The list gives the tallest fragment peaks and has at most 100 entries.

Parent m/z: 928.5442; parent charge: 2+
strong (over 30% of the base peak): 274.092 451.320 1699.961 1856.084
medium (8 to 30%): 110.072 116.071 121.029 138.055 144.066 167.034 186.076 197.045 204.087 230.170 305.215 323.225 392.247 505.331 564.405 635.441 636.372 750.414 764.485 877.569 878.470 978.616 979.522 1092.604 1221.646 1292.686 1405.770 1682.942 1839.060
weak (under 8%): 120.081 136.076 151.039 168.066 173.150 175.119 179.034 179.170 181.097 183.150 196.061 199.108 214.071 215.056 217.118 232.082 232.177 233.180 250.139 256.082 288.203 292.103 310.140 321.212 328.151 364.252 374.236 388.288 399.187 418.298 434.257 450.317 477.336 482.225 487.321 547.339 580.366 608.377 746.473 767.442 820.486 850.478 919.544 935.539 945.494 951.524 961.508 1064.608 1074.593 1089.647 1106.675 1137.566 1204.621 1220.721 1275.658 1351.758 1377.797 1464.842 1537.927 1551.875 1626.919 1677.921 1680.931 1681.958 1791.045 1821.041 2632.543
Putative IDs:
- (+304.21)-SIMNQTLEAIK(+304.21) (confidence 99%)
Mods: a TMTpro tag on the N-terminus and a TMTpro tag on K11 | Monoisotopic mass: 1855.0734 Da | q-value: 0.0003 | Observed mass: 1855.074 Da | Residues whose order the peaks leave open: none
Fragment ions:
* 305.215 = cleaved tag
* 364.252 = a1
* 392.247 = b1
* 451.320 = y1
* 477.336 = a2
* 487.321 = b2-H2O
* 505.331 = b2
* 564.405 = y2
* 608.377 = a3
* 635.441 = y3
* 636.372 = b3
* 746.473 = y4-H2O
* 750.414 = b4
* 764.485 = y4
* 850.478 = a5
* 877.569 = y5
* 878.470 = b5
* 919.544 = precursor-H2O²⁺
* 951.524 = a6
* 961.508 = b6-H2O
* 978.616 = y6
* 979.522 = b6
* 1064.608 = a7
* 1074.593 = b7-H2O
* 1089.647 = y7-NH3
* 1092.604 = b7
* 1106.675 = y7
* 1204.621 = b8-NH3
* 1220.721 = y8
* 1221.646 = b8
* 1275.658 = b9-NH3
* 1292.686 = b9
* 1351.758 = y9
* 1405.770 = b10
* 1464.842 = y10
* 1856.084 = precursor

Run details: The analysed material came from Python bivittatus. Sample conditions: material: heart ventricle tissue; mixed: pooled feeding timepoints (TMT multiplex). Digestion of the proteins employed trypsin. Analysis was carried out on Q Exactive HF-X. Fragments with a clear isotope pattern were recalculated as singly charged ions.